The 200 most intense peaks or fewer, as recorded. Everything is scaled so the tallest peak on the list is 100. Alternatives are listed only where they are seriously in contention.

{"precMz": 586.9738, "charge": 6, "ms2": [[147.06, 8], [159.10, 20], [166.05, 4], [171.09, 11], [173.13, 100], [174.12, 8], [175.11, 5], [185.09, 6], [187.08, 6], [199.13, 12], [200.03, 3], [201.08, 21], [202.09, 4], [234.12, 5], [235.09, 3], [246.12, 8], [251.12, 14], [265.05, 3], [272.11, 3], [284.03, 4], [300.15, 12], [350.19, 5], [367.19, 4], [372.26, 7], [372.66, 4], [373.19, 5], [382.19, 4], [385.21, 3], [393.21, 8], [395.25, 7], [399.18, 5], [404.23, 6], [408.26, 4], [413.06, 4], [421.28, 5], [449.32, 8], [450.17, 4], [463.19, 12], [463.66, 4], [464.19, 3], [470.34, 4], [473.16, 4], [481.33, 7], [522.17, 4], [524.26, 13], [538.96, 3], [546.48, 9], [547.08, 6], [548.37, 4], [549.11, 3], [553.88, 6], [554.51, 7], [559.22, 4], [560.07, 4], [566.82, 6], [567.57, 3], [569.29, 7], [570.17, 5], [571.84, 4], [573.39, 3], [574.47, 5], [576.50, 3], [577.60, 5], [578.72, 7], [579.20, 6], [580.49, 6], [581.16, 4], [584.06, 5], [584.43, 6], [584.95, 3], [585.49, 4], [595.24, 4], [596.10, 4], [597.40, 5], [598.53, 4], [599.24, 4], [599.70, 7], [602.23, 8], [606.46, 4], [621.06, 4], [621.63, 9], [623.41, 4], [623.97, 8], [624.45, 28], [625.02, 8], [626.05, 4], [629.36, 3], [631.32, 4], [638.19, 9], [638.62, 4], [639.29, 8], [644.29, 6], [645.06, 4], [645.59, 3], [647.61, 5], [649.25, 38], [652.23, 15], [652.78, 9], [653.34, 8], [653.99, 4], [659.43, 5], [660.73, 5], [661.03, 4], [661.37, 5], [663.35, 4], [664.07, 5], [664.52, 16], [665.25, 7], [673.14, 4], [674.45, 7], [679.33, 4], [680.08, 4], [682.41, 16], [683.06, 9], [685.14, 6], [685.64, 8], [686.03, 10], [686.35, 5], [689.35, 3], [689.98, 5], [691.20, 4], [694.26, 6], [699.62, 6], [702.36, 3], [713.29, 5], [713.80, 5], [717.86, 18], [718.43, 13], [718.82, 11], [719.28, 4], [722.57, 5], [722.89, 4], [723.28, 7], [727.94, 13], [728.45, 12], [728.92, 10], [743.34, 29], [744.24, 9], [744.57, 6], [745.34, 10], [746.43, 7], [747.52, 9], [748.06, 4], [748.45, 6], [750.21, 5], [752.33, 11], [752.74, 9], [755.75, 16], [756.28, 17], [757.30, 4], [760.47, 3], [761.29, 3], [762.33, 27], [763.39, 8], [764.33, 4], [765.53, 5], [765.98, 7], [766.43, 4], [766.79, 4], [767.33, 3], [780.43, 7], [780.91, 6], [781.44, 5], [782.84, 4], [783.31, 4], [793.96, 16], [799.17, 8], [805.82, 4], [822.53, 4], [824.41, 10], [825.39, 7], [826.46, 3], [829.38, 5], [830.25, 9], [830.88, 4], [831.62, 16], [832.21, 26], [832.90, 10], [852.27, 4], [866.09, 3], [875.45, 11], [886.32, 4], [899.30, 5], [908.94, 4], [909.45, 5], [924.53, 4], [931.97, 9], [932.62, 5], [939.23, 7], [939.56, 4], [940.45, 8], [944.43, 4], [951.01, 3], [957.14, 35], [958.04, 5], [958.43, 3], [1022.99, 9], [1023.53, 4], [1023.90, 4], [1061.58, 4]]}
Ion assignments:
mz,ion
147.06,y_1
159.10,imm(W)
173.13,a_2
201.08,b_2
246.12,y_2
300.15,b_3
393.21,y_3
399.18,b_4
524.26,y_4
638.19,y_5
649.25,b_6
652.78,b_12(2+)
728.45,b_7-18
793.96,y_13(2+)
824.41,y_6
825.39,y_6 M+1
957.14,y_25(3+) or b_18-18(2+)
Best candidate: SIVVIHPDTGRELSPEEAHRAGLIDWNMFVK (high, 99%)
Chemical formula: C157H246N44O46S; Precursor error: +0.2 ppm; Share of listed intensity explained: 22%; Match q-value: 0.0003; Taxon: Homo sapiens

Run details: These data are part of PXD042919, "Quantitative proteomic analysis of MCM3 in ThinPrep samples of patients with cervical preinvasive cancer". In terms of species, the sample is from Homo sapiens. The sample: material: cervical cytology cells (ThinPrep liquid-based sample); method: Orbitrap Fusion Lumos, DDA. The proteins underwent trypsin digestion. Low-resolution MS/MS; allow 0.5 m/z on fragment masses.